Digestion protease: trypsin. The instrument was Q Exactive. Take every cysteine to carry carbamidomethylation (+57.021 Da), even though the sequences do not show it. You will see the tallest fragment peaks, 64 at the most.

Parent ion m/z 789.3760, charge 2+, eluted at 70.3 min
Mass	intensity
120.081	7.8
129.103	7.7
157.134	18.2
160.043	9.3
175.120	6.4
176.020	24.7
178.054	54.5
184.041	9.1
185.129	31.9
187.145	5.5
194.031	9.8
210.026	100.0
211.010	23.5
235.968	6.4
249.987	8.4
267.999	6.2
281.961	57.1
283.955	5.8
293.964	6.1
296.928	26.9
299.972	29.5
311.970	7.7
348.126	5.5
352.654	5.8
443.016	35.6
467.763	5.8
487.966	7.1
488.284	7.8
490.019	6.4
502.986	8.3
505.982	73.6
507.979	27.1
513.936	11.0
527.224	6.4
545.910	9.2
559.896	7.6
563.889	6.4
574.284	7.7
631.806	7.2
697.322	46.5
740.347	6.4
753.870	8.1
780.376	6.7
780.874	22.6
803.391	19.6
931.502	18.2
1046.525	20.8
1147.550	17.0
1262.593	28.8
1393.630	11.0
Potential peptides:
- ALMDTDKDAEEIAR (prob. 0.99)
Chemical formula: C64H108N18O26S
Calculated monoisotopic mass: 1576.7403 Da
Error: -1.8 ppm
Cleavages seen: 9 of 13
What each peak is: 157.13 is a2; 175.12 is y1; 185.13 is b2; 348.13 is internal MDT; 488.28 is y4; 574.28 is y10^2+; 631.81 is y11^2+; 697.32 is y12^2+; 753.87 is y13^2+; 780.38 is prec-H2O^2+; 780.87 is prec-NH3^2+; 803.39 is y7; 931.50 is y8; 1046.53 is y9; 1147.55 is y10; 1262.59 is y11; 1393.63 is y12